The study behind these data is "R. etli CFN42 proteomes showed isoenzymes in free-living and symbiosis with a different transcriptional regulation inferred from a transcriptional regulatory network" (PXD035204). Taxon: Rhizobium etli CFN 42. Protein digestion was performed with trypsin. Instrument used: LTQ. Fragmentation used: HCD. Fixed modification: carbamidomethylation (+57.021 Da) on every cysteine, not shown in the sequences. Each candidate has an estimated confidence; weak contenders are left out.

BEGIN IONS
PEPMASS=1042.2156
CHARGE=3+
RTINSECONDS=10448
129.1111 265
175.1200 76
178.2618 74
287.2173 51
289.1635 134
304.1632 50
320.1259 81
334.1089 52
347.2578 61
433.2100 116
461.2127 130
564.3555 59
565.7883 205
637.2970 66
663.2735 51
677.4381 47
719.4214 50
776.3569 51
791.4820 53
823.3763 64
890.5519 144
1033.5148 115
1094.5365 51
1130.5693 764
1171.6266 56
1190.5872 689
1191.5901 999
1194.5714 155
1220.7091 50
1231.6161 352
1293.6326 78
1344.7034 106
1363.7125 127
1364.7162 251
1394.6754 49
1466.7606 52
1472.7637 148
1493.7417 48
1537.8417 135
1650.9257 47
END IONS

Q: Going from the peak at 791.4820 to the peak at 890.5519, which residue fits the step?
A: The gap amounts to 99.0699; the matching residue is valine (V) at residue mass 99.0684.

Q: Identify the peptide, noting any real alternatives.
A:
1. ILSHLLNVTTQAM(+15.99)DVGALTPPLWGFEER [0.99]

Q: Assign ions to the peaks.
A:
* 175.1200 = y1
* 304.1632 = y2
* 433.2100 = y3
* 637.2970 = y5
* 823.3763 = y6
* 1033.5148 = y8
* 1130.5693 = y9
* 565.7883 = y9^2+
* 1231.6161 = y10
* 1344.7034 = y11
* 1472.7637 = y13
* 564.3555 = b5
* 677.4381 = b6
* 791.4820 = b7
* 890.5519 = b8
* 1220.7091 = b11
* 1466.7606 = b27-18^2+
* 334.1089 = AM(+15.99)D internal

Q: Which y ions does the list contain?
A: y1, y2, y3, y5, y6, y8, y9, y10, y11 and y13.

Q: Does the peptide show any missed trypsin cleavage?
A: Missed cleavages: none.